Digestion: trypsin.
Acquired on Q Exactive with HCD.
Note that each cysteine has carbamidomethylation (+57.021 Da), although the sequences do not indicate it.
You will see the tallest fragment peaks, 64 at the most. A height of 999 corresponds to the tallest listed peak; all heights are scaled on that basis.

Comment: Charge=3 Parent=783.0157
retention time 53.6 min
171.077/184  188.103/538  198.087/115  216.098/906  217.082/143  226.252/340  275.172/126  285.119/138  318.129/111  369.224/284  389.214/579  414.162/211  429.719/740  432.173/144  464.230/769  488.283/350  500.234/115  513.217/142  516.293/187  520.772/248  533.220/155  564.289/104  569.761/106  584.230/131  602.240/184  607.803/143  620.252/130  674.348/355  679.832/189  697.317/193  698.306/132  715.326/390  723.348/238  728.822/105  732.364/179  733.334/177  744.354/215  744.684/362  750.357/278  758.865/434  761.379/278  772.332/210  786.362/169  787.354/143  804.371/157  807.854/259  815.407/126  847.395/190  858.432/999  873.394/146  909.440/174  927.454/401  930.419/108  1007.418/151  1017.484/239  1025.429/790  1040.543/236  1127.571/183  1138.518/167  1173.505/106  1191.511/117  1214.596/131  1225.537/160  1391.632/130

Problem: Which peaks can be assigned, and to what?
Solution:
m/z 275.172: y2
m/z 389.214: y3
m/z 488.283: y4
m/z 674.348: y6
m/z 761.379: y7
m/z 858.432: y8
m/z 429.719: y8++
m/z 1025.429: y9
m/z 513.217: y9++
m/z 1138.518: y10
m/z 569.761: y10++
m/z 1225.537: y11
m/z 728.822: y14++
m/z 772.332: y15++
m/z 807.854: y16++
m/z 216.098: b2
m/z 432.173: b4
m/z 533.220: b5
m/z 620.252: b6
m/z 733.334: b7
m/z 804.371: b8
m/z 744.354: y7-NH3
m/z 927.454: y9-H3PO4
m/z 1007.418: y9-H2O
m/z 464.230: y9-H3PO4++
m/z 1040.543: y10-H3PO4
m/z 520.772: y10-H3PO4++
m/z 1127.571: y11-H3PO4
m/z 564.289: y11-H3PO4++
m/z 1214.596: y12-H3PO4
m/z 607.803: y12-H3PO4++
m/z 679.832: y14-H3PO4++
m/z 723.348: y15-H3PO4++
m/z 758.865: y16-H3PO4++
m/z 815.407: y17-H3PO4++
m/z 909.440: y19-H3PO4++
m/z 1017.484: y21-H3PO4++
m/z 198.087: b2-H2O
m/z 285.119: b3-H2O
m/z 414.162: b4-H2O
m/z 602.240: b6-H2O
m/z 715.326: b7-H2O
m/z 786.362: b8-H2O
m/z 787.354: b8-NH3
m/z 873.394: b9-H2O
m/z 930.419: b10-H2O
m/z 1191.511: b13-H2O
m/z 1391.632: b15-H3PO4
m/z 188.103: a2
m/z 750.357: precursor-H3PO4+++
m/z 217.082: SE internal
m/z 318.129: TSE internal

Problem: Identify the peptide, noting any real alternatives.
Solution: NTSETSIASGSSSIS(+79.97)PSGEVNQK, probability 99%

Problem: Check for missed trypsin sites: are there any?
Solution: Count: 0.

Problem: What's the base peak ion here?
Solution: m/z 858.432 is due to y8, that is, the last 8 residues (PSGEVNQK), charge 1+.